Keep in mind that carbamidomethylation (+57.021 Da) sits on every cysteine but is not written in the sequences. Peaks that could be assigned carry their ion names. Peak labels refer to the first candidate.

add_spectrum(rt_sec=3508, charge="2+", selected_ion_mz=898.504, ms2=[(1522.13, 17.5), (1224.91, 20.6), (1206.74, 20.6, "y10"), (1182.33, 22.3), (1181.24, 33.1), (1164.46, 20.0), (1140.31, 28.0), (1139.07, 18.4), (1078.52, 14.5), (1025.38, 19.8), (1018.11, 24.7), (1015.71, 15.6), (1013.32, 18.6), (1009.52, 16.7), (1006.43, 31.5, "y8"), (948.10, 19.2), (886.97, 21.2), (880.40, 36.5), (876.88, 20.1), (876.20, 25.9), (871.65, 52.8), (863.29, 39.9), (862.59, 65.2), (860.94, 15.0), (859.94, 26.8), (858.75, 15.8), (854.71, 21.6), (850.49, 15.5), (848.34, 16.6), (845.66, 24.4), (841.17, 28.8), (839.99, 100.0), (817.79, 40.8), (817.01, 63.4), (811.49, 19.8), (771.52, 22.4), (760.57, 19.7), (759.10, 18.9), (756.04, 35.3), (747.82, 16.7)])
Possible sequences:
* SPEYLSLFIDDKLKK (confidence 90%)
PTMs: none; Chemical formula: C84H134N18O25; Calculated mass: 1794.9768 Da; Backbone bonds with an ion: 2 of 14; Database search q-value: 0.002; Neutral mass: 1794.993 Da; Order not fixed by the main ion series: S1-L5, S6-L7, F8-K15

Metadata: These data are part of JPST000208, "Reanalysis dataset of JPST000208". Species sampled: Homo sapiens. Sample details: material: cultured cells; health: colorectal cancer; mixed cell lines: SW480 (non-metastatic) and SW620 (metastatic). Protease for the digest: trypsin. The peptides were measured on LTQ Orbitrap Velos. Fragment masses are of low resolution, good to about 0.5 m/z.